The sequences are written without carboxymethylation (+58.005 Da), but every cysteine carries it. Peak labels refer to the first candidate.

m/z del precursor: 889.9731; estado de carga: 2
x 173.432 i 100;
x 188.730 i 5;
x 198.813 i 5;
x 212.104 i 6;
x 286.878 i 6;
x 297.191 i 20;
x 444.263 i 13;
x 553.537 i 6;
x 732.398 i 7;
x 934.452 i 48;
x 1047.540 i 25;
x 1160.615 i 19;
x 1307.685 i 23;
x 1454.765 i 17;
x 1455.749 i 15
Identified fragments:
mz,ion
934.452,y8+
1047.540,y9+ +L
1160.615,y10+ +I
1307.685,y11+ +F
1454.765,y12+ +F
212.104,b3+ +GPG
732.398,b7+
Best hit: GPGLFFILPCTDSLIK
Match confidence: 0.90
Precursor error: -0.4 ppm; Share of listed intensity explained: 46%; Backbone bonds with an ion: 6 of 15; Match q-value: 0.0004; Taxon: Mus musculus; Order not fixed by the main ion series: G1-G3, P9-K16

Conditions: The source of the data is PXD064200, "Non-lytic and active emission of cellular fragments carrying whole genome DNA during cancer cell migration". The sample was taken from Mus musculus. The study characterises large non-lytic cellular fragments, termed motile vesicles (MoVes), released by migrating cancer cells, and asks whether they carry genomic DNA and distinct proteins. Vesicle proteins isolated from the conditioned medium of mouse 4T1 breast cancer cells were profiled by LC-MS/MS. Only one run is deposited here, so no comparisons are supported. The proteins were cleaved with trypsin. The measurements were made on Orbitrap Fusion.